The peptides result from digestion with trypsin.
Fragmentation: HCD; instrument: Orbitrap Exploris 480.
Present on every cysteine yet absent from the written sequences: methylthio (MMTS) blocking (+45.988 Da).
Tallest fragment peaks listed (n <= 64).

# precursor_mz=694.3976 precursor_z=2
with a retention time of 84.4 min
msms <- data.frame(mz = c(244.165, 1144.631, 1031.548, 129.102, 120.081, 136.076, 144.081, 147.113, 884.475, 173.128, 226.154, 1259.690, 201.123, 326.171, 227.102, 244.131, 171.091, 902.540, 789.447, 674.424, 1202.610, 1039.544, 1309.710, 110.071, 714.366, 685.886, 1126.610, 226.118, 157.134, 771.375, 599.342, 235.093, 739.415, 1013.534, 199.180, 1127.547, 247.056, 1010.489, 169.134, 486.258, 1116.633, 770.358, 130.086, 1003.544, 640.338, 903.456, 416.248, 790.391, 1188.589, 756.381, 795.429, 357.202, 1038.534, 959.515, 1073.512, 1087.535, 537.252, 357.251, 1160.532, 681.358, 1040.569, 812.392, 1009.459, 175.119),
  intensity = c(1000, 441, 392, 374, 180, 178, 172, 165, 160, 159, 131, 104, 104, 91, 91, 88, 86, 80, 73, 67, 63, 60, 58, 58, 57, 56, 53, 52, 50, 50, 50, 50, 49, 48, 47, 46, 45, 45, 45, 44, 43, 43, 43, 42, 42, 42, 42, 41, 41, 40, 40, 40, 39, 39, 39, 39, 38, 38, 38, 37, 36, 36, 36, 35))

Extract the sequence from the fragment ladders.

Taking the precursor at m/z 694.3976 with its charge of 2+, we get a neutral mass of 1386.781 Da.

y ladder from the C-terminus, baseline water + proton = 19.018:
y1 147.113: +128.095 = K
y2 244.165: +97.052 = P
y3 357.251: +113.086 = L/I
y ion 674.424: +317.173 = a gap, not read here
y ion 789.447: +115.023 = D
y ion 902.540: +113.093 = L/I
y ion 1259.690: +357.150 = a gap, not read here
Intact peptide (MH+) less the final y ion: 128.10 = K

b-ion series, N-terminus onward, starting at 1.007 (a proton):
b2 244.131: +243.124 = a gap that fits D + K, or R + S (order open)
b4 486.258: +242.127 = a gap that fits E + L/I, or K + N (order open)
b5 599.342: +113.084 = L/I
b6 714.366: +115.024 = D
b8 884.475: +170.109 = a gap that fits A + V, or G + L/I (order open)
b9 1031.548: +147.073 = F
b10 1144.631: +113.083 = L/I
Mass difference, last b ion to MH+ minus H2O: 225.15 = a gap that fits K + P (order open)

b 244.131 plus y 1259.690 differs from the neutral mass plus two protons by 115.03 = D

Sequence with mass gaps: KD<242.127>LD<170.109>FLPK. Leu and Ile weigh the same, so both are written L.

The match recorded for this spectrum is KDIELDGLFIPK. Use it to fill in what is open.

IE accounts for the 242.127 gap (calc. 242.127).
GL accounts for the 170.109 gap (calc. 170.106).
Its calculated mass is 1386.776 Da, and the precursor gives 1386.781.

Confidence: firm, 99%
Peak annotations:
147.113: y_1
244.165: y_2
357.251: y_3
674.424: y_6
789.447: y_7
902.540: y_8
1259.690: y_11
244.131: b_2
486.258: b_4
599.342: b_5
714.366: b_6
884.475: b_8
1031.548: b_9
1144.631: b_10
129.102: y_1-H2O
130.086: y_1-NH3
226.154: y_2-H2O
226.118: b_2-H2O
227.102: b_2-NH3
1013.534: b_9-H2O
1126.610: b_10-H2O
1003.544: a_9
1116.633: a_10
685.886: prec-NH3++
120.081: immonium F